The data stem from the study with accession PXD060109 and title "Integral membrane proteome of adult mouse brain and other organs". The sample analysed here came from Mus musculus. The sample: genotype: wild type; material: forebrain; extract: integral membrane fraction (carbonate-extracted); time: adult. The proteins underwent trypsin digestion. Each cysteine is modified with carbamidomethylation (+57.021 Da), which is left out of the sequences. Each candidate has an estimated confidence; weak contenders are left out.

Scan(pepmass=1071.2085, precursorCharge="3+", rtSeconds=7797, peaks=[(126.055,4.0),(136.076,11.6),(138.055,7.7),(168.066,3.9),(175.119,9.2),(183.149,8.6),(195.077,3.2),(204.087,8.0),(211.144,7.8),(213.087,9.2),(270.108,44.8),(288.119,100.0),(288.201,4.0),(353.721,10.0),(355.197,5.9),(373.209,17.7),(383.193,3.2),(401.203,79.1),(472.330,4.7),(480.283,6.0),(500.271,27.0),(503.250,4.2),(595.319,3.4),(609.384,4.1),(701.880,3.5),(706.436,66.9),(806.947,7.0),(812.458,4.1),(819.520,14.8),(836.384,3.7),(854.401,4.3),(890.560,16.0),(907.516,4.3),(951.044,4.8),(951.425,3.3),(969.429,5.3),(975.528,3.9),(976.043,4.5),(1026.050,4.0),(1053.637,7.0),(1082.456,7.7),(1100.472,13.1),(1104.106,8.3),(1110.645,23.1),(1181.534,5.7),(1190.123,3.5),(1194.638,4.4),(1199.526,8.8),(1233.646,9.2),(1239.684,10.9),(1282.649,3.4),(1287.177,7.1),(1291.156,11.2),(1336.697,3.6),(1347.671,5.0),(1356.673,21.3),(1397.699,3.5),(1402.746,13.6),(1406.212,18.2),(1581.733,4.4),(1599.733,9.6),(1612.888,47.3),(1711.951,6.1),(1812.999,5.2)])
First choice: [Formyl]-TTGIVMDSGDGVTHTVPIYEGYALPHAILR - fairly high
PTMs: formylation on the N-terminus
Chemical formula: C143H223N37O45S
Calculated mass: 3210.6019 Da
Mass error: +0.5 ppm
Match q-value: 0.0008
Measured neutral mass: 3210.604 Da
Stretches of unproven order: T1-G3, G9-D10, G11-V12, P17-I18, G21-Y22, H26-I28
Interpreted peaks: 175.119 y1, 288.201 y2, 609.384 y5, 706.436 y6, 353.721 y6 2+, 819.520 y7, 890.560 y8, 1110.645 y10, 1239.684 y11, 1402.746 y12, 701.880 y12 2+, 1612.888 y14, 806.947 y14 2+, 1711.951 y15, 1812.999 y16, 975.528 y17 2+, 1026.050 y18 2+, 1104.106 y20 2+, 1190.123 y22 2+, 1233.646 y23 2+, 1291.156 y24 2+, 1356.673 y25 2+, 1406.212 y26 2+, 288.119 b3, 401.203 b4, 500.271 b5, 1599.733 b16, 1282.649 y24-NH3 2+, 1347.671 y25-H2O 2+, 1397.699 y26-NH3 2+, 213.087 b2-H2O, 270.108 b3-H2O, 383.193 b4-H2O, 1581.733 b16-H2O, 373.209 a4, 183.149 internal PI-CO, 211.144 internal PI, 503.250 internal PIYE, 136.076 imm Y